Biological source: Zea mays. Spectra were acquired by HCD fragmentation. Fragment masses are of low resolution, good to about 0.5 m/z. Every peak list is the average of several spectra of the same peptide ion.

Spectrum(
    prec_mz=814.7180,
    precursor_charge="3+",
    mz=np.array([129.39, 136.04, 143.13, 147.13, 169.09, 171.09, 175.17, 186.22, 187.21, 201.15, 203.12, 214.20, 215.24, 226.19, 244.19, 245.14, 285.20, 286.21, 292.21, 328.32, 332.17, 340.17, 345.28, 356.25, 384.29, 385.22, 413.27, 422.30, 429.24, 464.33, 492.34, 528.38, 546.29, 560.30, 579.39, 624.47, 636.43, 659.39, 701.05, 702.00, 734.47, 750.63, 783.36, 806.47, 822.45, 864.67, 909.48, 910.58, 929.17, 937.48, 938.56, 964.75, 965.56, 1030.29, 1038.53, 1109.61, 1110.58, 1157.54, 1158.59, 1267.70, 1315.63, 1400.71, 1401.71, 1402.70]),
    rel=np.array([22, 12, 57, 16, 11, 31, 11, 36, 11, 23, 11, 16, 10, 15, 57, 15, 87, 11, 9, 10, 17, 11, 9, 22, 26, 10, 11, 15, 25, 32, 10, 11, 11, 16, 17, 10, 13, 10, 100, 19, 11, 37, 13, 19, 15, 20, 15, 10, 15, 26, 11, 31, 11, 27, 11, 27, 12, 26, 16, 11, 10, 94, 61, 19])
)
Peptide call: GINVMAEIDVPGHAESWGN[Deamidated]GYPK (confidence 99%)
Modifications: deamidation on N19
Chemical formula: C108H160N28O35S
Calculated monoisotopic mass: 2441.1322 Da
Bonds covered: 17 of 22
Residues whose order the peaks leave open: G1-I2, I8-D9, P11-H13, G20-Y21
Peak assignments:
136.04 → immonium Y
143.13 → a2
147.13 → y1
171.09 → b2
226.19 → y2-18
244.19 → y2
285.20 → b3
356.25 → a4
384.29 → b4
464.33 → y4
579.39 → y5
636.43 → y6
701.05 → y13(2+)
750.63 → y14(2+)
822.45 → y7
864.67 → y16(2+)
909.48 → y8
910.58 → y8+i
929.17 → y17(2+)
964.75 → y18(2+)
1030.29 → y19(2+)
1038.53 → y9
1109.61 → y10
1110.58 → y10+i
1400.71 → y13
1401.71 → y13+i